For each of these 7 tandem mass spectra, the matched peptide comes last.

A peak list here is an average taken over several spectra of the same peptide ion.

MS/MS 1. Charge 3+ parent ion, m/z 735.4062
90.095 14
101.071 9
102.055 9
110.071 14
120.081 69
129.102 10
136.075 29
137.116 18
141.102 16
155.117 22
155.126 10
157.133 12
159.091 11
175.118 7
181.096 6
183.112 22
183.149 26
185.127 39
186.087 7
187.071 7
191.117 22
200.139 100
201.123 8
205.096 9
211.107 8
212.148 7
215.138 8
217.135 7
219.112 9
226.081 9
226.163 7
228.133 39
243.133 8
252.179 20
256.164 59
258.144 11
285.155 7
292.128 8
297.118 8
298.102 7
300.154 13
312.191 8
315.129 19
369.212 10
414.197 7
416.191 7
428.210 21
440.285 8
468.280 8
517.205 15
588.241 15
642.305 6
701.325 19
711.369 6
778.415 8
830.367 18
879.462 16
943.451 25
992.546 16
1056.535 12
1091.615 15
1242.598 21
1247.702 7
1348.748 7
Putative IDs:
1) AFNEALPLTGVVLTK(+8.01)VDGDAR(+10.01) | very high, 99%
PTMs: a heavy SILAC label on K15 and a heavy SILAC label on R21
Theoretical neutral mass: 2203.1968 Da
Share of listed intensity explained: 36%
Bond coverage: 11 of 20
Protein's organism: Escherichia coli
What each peak is:
90.095 14 ?
101.071 9 ?
102.055 9 imm E
110.071 14 ?
120.081 69 imm F
129.102 10 ?
136.075 29 ?
137.116 18 ?
141.102 16 ?
155.117 22 ?
155.126 10 ?
157.133 12 ?
159.091 11 ?
175.118 7 ?
181.096 6 ?
183.112 22 ?
183.149 26 ?
185.127 39 y1
186.087 7 ?
187.071 7 ?
191.117 22 a2
200.139 100 ?
201.123 8 ?
205.096 9 ?
211.107 8 ?
212.148 7 ?
215.138 8 ?
217.135 7 ?
219.112 9 b2
226.081 9 ?
226.163 7 ?
228.133 39 ?
243.133 8 ?
252.179 20 ?
256.164 59 y2
258.144 11 TGV internal
285.155 7 ?
292.128 8 ?
297.118 8 NEA-H2O internal
298.102 7 ?
300.154 13 ?
312.191 8 PLT internal
315.129 19 NEA internal
369.212 10 PLTG internal
414.197 7 ?
416.191 7 ?
428.210 21 y4
440.285 8 ?
468.280 8 PLTGV internal
517.205 15 ?
588.241 15 ?
642.305 6 y6
701.325 19 ?
711.369 6 ?
778.415 8 y7
830.367 18 ?
879.462 16 y8
943.451 25 ?
992.546 16 y9
1056.535 12 ?
1091.615 15 y10
1242.598 21 ?
1247.702 7 y12
1348.748 7 y13

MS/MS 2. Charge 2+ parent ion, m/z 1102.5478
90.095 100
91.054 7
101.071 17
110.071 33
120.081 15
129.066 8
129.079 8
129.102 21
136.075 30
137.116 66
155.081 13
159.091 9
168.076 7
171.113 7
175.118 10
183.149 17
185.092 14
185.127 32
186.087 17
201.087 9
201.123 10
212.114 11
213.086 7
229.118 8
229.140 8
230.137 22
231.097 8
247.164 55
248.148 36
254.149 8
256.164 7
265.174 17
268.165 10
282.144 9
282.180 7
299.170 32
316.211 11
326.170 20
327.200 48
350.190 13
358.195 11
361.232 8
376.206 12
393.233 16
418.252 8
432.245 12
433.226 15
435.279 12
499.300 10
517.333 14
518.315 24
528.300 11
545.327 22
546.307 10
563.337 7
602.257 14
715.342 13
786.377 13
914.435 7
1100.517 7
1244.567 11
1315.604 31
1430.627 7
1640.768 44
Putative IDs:
1) QK(+8.01)QGIPLDAGSWQAIC(+58.01)DAAR(+10.01) | high, 90%
PTMs: a heavy SILAC label on K2, carboxymethylation on C16 and a heavy SILAC label on R20
Theoretical neutral mass: 2203.0811 Da
Share of listed intensity explained: 35%
Bond coverage: 6 of 19
Protein's organism: Escherichia coli
What each peak is:
90.095 100 ?
91.054 7 ?
101.071 17 a1
110.071 33 ?
120.081 15 ?
129.066 8 ?
129.079 8 ?
129.102 21 ?
136.075 30 ?
137.116 66 ?
155.081 13 ?
159.091 9 imm W
168.076 7 ?
171.113 7 ?
175.118 10 ?
183.149 17 ?
185.092 14 ?
185.127 32 y1
186.087 17 ?
201.087 9 ?
201.123 10 ?
212.114 11 ?
213.086 7 ?
229.118 8 ?
229.140 8 ?
230.137 22 ?
231.097 8 ?
247.164 55 b2-H2O
248.148 36 b2-NH3
254.149 8 ?
256.164 7 y2
265.174 17 b2
268.165 10 GIP internal
282.144 9 ?
282.180 7 ?
299.170 32 QGI internal
316.211 11 ?
326.170 20 PLD internal
327.200 48 y3
350.190 13 ?
358.195 11 ?
361.232 8 ?
376.206 12 b3-NH3
393.233 16 b3
418.252 8 ?
432.245 12 b4-H2O
433.226 15 b4-NH3
435.279 12 K(+8.01)QGI internal
499.300 10 ?
517.333 14 ?
518.315 24 ?
528.300 11 ?
545.327 22 b5-H2O
546.307 10 b5-NH3
563.337 7 b5
602.257 14 ?
715.342 13 ?
786.377 13 ?
914.435 7 ?
1100.517 7 ?
1244.567 11 ?
1315.604 31 ?
1430.627 7 ?
1640.768 44 ?

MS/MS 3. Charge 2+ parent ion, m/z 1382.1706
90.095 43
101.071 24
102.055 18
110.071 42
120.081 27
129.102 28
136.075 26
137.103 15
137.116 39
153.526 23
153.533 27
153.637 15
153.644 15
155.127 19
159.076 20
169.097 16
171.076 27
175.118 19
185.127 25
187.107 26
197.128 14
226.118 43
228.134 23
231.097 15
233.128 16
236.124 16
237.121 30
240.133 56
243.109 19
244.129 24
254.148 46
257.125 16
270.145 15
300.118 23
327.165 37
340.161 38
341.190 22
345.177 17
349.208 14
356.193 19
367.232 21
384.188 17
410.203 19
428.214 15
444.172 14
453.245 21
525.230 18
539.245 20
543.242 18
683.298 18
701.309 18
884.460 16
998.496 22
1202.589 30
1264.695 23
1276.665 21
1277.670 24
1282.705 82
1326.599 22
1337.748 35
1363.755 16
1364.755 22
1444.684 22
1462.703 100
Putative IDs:
1) GTVSTESGVLNQQPYGFNTR(+10.01)FEGEK(+8.01) | high, 90%
PTMs: a heavy SILAC label on R20 and a heavy SILAC label on K25
Theoretical neutral mass: 2762.3267 Da
Share of listed intensity explained: 38%
Bond coverage: 8 of 24
Protein's organism: Escherichia coli
What each peak is:
90.095 43 ?
101.071 24 imm Q
102.055 18 imm E
110.071 42 ?
120.081 27 imm F
129.102 28 ?
136.075 26 imm Y
137.103 15 ?
137.116 39 y1-H2O
153.526 23 ?
153.533 27 ?
153.637 15 ?
153.644 15 ?
155.127 19 y1
159.076 20 b2
169.097 16 ?
171.076 27 ?
175.118 19 ?
185.127 25 ?
187.107 26 ?
197.128 14 ?
226.118 43 SGV-H2O internal
228.134 23 ?
231.097 15 ?
233.128 16 ?
236.124 16 ?
237.121 30 ?
240.133 56 b3-H2O
243.109 19 ?
244.129 24 SGV internal
254.148 46 ?
257.125 16 ?
270.145 15 ?
300.118 23 ?
327.165 37 b4-H2O
340.161 38 ?
341.190 22 y3
345.177 17 b4
349.208 14 ?
356.193 19 LNQ internal
367.232 21 ?
384.188 17 ?
410.203 19 ?
428.214 15 b5-H2O
444.172 14 ?
453.245 21 ?
525.230 18 ?
539.245 20 ?
543.242 18 ?
683.298 18 ?
701.309 18 b8-H2O
884.460 16 y7
998.496 22 y8
1202.589 30 y10
1264.695 23 ?
1276.665 21 ?
1277.670 24 ?
1282.705 82 ?
1326.599 22 ?
1337.748 35 ?
1363.755 16 ?
1364.755 22 ?
1444.684 22 y12-H2O
1462.703 100 y12

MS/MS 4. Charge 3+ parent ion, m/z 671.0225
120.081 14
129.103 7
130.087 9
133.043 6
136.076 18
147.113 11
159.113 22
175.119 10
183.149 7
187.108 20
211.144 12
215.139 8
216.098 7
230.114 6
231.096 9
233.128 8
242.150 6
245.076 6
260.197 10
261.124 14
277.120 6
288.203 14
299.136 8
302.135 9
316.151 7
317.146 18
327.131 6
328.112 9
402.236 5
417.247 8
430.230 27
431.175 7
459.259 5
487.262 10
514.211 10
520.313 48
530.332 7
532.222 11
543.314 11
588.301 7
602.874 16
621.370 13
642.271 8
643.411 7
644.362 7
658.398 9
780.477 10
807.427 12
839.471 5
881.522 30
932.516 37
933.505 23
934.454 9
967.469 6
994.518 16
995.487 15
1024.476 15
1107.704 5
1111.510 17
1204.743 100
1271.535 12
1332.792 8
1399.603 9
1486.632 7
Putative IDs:
1) M(+15.99)SVEDTQPLITHLIELR | very high, 99%
PTMs: oxidation on M1
Theoretical neutral mass: 2010.0456 Da
Share of listed intensity explained: 35%
Bond coverage: 12 of 16
Protein's organism: Escherichia coli
What each peak is:
120.081 14 ?
129.103 7 ?
130.087 9 ?
133.043 6 ?
136.076 18 ?
147.113 11 ?
159.113 22 ?
175.119 10 y1
183.149 7 ?
187.108 20 ?
211.144 12 ?
215.139 8 ?
216.098 7 ?
230.114 6 ?
231.096 9 ?
233.128 8 ?
242.150 6 ?
245.076 6 ?
260.197 10 ?
261.124 14 ?
277.120 6 ?
288.203 14 y2
299.136 8 ?
302.135 9 ?
316.151 7 SVE internal
317.146 18 ?
327.131 6 ?
328.112 9 ?
402.236 5 ?
417.247 8 y3
430.230 27 ?
431.175 7 SVED internal
459.259 5 ?
487.262 10 ?
514.211 10 b5-CH4SO
520.313 48 ?
530.332 7 y4
532.222 11 ?
543.314 11 ?
588.301 7 ?
602.874 16 y10++
621.370 13 ?
642.271 8 ?
643.411 7 y5
644.362 7 ?
658.398 9 y11-NH3++
780.477 10 y6
807.427 12 ?
839.471 5 y14++
881.522 30 y7
932.516 37 y16++
933.505 23 ?
934.454 9 ?
967.469 6 ?
994.518 16 ?
995.487 15 ?
1024.476 15 ?
1107.704 5 y9
1111.510 17 ?
1204.743 100 y10
1271.535 12 ?
1332.792 8 y11
1399.603 9 ?
1486.632 7 ?

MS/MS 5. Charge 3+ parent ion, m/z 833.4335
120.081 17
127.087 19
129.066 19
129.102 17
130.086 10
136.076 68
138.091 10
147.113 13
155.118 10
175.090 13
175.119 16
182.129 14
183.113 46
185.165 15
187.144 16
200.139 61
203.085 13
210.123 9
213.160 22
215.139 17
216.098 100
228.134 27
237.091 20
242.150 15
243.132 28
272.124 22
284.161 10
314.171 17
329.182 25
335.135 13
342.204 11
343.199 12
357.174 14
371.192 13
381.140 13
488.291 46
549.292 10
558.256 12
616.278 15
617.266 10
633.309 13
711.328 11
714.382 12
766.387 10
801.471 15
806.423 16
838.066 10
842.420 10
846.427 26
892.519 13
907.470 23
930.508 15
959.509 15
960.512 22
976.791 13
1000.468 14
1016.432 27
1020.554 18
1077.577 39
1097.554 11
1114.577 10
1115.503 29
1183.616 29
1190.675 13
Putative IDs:
1) QVYGNANLY(+43.01)NKIFEANKPMLK | high, 90%
PTMs: carbamylation on Y9
Theoretical neutral mass: 2497.2788 Da
Share of listed intensity explained: 31%
Bond coverage: 6 of 20
Protein's organism: Escherichia coli
What each peak is:
120.081 17 imm F
127.087 19 ?
129.066 19 ?
129.102 17 y1-H2O
130.086 10 y1-NH3
136.076 68 imm Y
138.091 10 ?
147.113 13 y1
155.118 10 ?
175.090 13 ?
175.119 16 ?
182.129 14 ?
183.113 46 ?
185.165 15 ?
187.144 16 ?
200.139 61 a2
203.085 13 ?
210.123 9 b2-H2O
213.160 22 ?
215.139 17 ?
216.098 100 ?
228.134 27 b2
237.091 20 ?
242.150 15 ?
243.132 28 ?
272.124 22 ?
284.161 10 ?
314.171 17 ?
329.182 25 ?
335.135 13 YGN internal
342.204 11 ?
343.199 12 ?
357.174 14 ?
371.192 13 ?
381.140 13 ?
488.291 46 y4
549.292 10 ?
558.256 12 ?
616.278 15 b6-NH3
617.266 10 ?
633.309 13 ?
711.328 11 ?
714.382 12 ?
766.387 10 ?
801.471 15 y7
806.423 16 ?
838.066 10 ?
842.420 10 b8-H2O
846.427 26 ?
892.519 13 ?
907.470 23 ?
930.508 15 y8
959.509 15 ?
960.512 22 y16-NH3++
976.791 13 ?
1000.468 14 ?
1016.432 27 ?
1020.554 18 ?
1077.577 39 y9
1097.554 11 ?
1114.577 10 ?
1115.503 29 ?
1183.616 29 ?
1190.675 13 ?

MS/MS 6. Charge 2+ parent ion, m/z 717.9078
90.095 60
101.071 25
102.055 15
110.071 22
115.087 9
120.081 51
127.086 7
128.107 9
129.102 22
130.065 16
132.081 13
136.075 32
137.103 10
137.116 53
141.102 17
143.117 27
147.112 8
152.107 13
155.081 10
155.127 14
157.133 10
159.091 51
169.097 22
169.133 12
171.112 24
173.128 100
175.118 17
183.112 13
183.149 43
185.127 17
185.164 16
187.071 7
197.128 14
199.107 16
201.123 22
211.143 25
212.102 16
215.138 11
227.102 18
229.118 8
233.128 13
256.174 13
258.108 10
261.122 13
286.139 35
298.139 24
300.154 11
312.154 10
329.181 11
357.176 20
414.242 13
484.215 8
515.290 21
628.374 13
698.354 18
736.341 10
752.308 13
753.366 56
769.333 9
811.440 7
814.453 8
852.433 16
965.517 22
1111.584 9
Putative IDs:
1) PILPAEWLTSATK(+8.01) | very high, 99%
PTMs: a heavy SILAC label on K13
Theoretical neutral mass: 1433.8010 Da
Share of listed intensity explained: 22%
Bond coverage: 8 of 12
Protein's organism: Escherichia coli
What each peak is:
90.095 60 ?
101.071 25 ?
102.055 15 imm E
110.071 22 ?
115.087 9 ?
120.081 51 ?
127.086 7 ?
128.107 9 ?
129.102 22 ?
130.065 16 ?
132.081 13 ?
136.075 32 ?
137.103 10 ?
137.116 53 y1-H2O
141.102 17 ?
143.117 27 ?
147.112 8 ?
152.107 13 ?
155.081 10 ?
155.127 14 y1
157.133 10 ?
159.091 51 imm W
169.097 22 ?
169.133 12 ?
171.112 24 ?
173.128 100 ?
175.118 17 ?
183.112 13 ?
183.149 43 a2
185.127 17 ?
185.164 16 ?
187.071 7 ?
197.128 14 ?
199.107 16 ?
201.123 22 ?
211.143 25 b2
212.102 16 ?
215.138 11 ?
227.102 18 ?
229.118 8 ?
233.128 13 ?
256.174 13 y2
258.108 10 ?
261.122 13 ?
286.139 35 ?
298.139 24 ?
300.154 11 ?
312.154 10 ?
329.181 11 ?
357.176 20 ?
414.242 13 y4
484.215 8 ?
515.290 21 y5
628.374 13 y6
698.354 18 ?
736.341 10 ?
752.308 13 ?
753.366 56 ?
769.333 9 ?
811.440 7 ?
814.453 8 y7
852.433 16 ?
965.517 22 ?
1111.584 9 y10

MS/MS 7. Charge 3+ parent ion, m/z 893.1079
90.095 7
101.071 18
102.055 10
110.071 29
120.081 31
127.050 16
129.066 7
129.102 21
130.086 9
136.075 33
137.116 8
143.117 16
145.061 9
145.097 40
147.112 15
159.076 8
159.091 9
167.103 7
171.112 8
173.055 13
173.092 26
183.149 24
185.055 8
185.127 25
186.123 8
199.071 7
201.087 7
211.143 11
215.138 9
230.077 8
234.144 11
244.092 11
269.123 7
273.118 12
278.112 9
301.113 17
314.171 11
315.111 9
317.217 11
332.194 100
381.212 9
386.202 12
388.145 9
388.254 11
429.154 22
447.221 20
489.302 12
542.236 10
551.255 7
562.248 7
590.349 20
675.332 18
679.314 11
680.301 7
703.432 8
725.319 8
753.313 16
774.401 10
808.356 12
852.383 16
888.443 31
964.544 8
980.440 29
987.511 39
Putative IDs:
1) TAEGGAEHVQPITGDNIVNVLDDFR(+10.01) | very high, 99%
PTMs: a heavy SILAC label on R25
Theoretical neutral mass: 2676.3019 Da
Share of listed intensity explained: 59%
Bond coverage: 12 of 24
Protein's organism: Escherichia coli
What each peak is:
90.095 7 ?
101.071 18 imm Q
102.055 10 imm E
110.071 29 imm H
120.081 31 imm F
127.050 16 ?
129.066 7 GA internal
129.102 21 ?
130.086 9 ?
136.075 33 ?
137.116 8 ?
143.117 16 ?
145.061 9 GD-CO internal
145.097 40 a2
147.112 15 ?
159.076 8 TG internal
159.091 9 ?
167.103 7 ?
171.112 8 ?
173.055 13 GD internal
173.092 26 b2
183.149 24 PI-CO internal
185.055 8 ?
185.127 25 y1
186.123 8 ?
199.071 7 ?
201.087 7 AE internal
211.143 11 PI internal
215.138 9 IT internal
230.077 8 DN internal
234.144 11 ?
244.092 11 EGG internal
269.123 7 ?
273.118 12 ?
278.112 9 ?
301.113 17 ?
314.171 11 ?
315.111 9 ?
317.217 11 ?
332.194 100 y2
381.212 9 ?
386.202 12 ?
388.145 9 TGDN internal
388.254 11 ?
429.154 22 ?
447.221 20 y3
489.302 12 ?
542.236 10 ?
551.255 7 ?
562.248 7 y4
590.349 20 ?
675.332 18 y5
679.314 11 ?
680.301 7 ?
703.432 8 ?
725.319 8 a8
753.313 16 b8
774.401 10 y6
808.356 12 ?
852.383 16 b9
888.443 31 y7
964.544 8 ?
980.440 29 b10
987.511 39 y8

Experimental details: The sample material stems from Escherichia coli. These are HCD spectra.